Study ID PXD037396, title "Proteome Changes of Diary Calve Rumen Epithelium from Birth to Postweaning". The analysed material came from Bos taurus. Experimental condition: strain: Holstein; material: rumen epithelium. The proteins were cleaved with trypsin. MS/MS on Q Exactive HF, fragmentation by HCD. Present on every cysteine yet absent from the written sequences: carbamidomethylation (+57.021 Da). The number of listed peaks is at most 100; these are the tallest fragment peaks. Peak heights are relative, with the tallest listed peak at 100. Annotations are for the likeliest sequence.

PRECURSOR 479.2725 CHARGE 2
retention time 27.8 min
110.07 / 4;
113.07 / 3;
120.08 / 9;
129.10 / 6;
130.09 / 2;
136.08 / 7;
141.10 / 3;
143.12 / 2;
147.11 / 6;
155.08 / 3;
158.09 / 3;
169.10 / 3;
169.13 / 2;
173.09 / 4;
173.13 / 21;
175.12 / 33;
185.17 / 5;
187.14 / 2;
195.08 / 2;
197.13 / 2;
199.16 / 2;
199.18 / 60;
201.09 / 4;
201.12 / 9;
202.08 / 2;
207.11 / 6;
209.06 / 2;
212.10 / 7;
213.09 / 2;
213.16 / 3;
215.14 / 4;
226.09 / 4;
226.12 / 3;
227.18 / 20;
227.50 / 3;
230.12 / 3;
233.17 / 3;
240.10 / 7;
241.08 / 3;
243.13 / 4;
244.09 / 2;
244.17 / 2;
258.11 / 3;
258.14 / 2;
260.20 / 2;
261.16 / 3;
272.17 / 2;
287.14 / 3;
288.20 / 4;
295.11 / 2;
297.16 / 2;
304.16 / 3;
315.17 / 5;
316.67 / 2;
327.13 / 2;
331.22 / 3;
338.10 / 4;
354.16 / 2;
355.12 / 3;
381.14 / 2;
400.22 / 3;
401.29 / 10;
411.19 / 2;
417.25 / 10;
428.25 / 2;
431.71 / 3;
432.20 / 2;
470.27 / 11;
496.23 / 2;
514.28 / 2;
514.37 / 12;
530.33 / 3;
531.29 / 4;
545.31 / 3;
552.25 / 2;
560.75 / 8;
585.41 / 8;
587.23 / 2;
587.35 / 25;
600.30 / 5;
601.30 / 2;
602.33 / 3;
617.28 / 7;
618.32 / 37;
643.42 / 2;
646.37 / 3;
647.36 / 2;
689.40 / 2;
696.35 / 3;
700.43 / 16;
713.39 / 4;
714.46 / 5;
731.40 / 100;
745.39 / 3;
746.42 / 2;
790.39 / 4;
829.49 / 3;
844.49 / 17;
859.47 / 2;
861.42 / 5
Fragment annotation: [(175.12, "y1"), (587.35, "y5"), (700.43, "y6"), (470.27, "precursor-H2O 2+"), (417.25, "y3"), (240.10, "b2-H2O"), (230.12, "a2"), (400.22, "y3-NH3"), (258.11, "b2"), (829.49, "y7"), (304.16, "y2"), (241.08, "b2-NH3"), (287.14, "y2-NH3"), (158.09, "y1-NH3"), (530.33, "y4"), (411.19, "b4-NH3"), (354.16, "b3-NH3")]
Best match: QEIGILER, probability 0.99
Formula: C41H72N12O14 | Monoisotopic mass: 956.5291 Da | Explained intensity: 20% | Bonds covered: 7 of 7 | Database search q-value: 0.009 | Protein match: Death-associated protein-like 1 (DAPL1, A2VEA7) | Protein's organism: Bos taurus | Measured neutral mass: 956.530 Da | Stretches of unproven order: none